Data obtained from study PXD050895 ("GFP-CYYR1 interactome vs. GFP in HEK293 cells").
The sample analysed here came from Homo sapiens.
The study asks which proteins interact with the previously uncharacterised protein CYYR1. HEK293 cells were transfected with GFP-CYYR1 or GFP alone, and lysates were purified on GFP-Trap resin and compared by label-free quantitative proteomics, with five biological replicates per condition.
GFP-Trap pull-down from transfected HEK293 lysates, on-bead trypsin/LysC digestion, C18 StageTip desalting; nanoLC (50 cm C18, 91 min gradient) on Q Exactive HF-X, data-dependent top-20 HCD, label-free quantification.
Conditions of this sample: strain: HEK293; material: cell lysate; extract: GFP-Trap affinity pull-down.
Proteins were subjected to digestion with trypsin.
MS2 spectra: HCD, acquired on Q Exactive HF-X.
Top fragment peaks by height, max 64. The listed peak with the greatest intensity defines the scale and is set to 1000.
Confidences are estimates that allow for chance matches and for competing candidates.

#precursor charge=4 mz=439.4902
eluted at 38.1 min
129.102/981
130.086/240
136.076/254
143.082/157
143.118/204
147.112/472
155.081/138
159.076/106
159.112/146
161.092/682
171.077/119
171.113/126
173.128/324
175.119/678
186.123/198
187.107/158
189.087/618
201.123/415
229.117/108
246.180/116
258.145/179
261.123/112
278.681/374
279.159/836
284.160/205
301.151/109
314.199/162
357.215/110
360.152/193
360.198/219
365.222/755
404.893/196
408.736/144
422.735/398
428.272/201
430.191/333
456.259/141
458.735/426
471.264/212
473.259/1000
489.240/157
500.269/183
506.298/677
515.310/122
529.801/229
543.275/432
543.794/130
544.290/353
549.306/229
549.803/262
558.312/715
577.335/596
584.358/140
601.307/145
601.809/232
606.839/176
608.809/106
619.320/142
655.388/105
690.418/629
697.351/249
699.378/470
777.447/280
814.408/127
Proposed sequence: GEKDIPGLTDTTVPRR (almost certain, 99%)
PTMs: none; Formula: C74H127N23O26; Matched intensity: 31%; Cleavages seen: 9 of 15; Protein match: Small ribosomal subunit protein eS6 (RPS6, P62753); Organism: Homo sapiens; Precursor neutral mass: 1753.932 Da; Order not shown by the fragments: G1-D4, T11-V13, P14-R15
Fragment matches:
129.102/981 <?>
130.086/240 <?>
136.076/254 <?>
143.082/157 <?>
143.118/204 <?>
147.112/472 <?>
155.081/138 <?>
159.076/106 <a2>
159.112/146 <?>
161.092/682 <?>
171.077/119 <?>
171.113/126 <?>
173.128/324 <?>
175.119/678 <y1>
186.123/198 <?>
187.107/158 <?>
189.087/618 <?>
201.123/415 <?>
229.117/108 <?>
246.180/116 <?>
258.145/179 <?>
261.123/112 <?>
278.681/374 <?>
279.159/836 <?>
284.160/205 <?>
301.151/109 <?>
314.199/162 <?>
357.215/110 <int(KDI)>
360.152/193 <?>
360.198/219 <?>
365.222/755 <y6^2+>
404.893/196 <y11^3+>
408.736/144 <?>
422.735/398 <y7^2+>
428.272/201 <y3>
430.191/333 <b4>
456.259/141 <?>
458.735/426 <?>
471.264/212 <?>
473.259/1000 <y8^2+>
489.240/157 <?>
500.269/183 <?>
506.298/677 <?>
515.310/122 <?>
529.801/229 <y9^2+>
543.275/432 <b5>
543.794/130 <?>
544.290/353 <?>
549.306/229 <y10-18^2+>
549.803/262 <y10-17^2+>
558.312/715 <y10^2+>
577.335/596 <?>
584.358/140 <?>
601.307/145 <?>
601.809/232 <?>
606.839/176 <y11^2+>
608.809/106 <?>
619.320/142 <?>
655.388/105 <?>
690.418/629 <?>
697.351/249 <b7>
699.378/470 <?>
777.447/280 <?>
814.408/127 <?>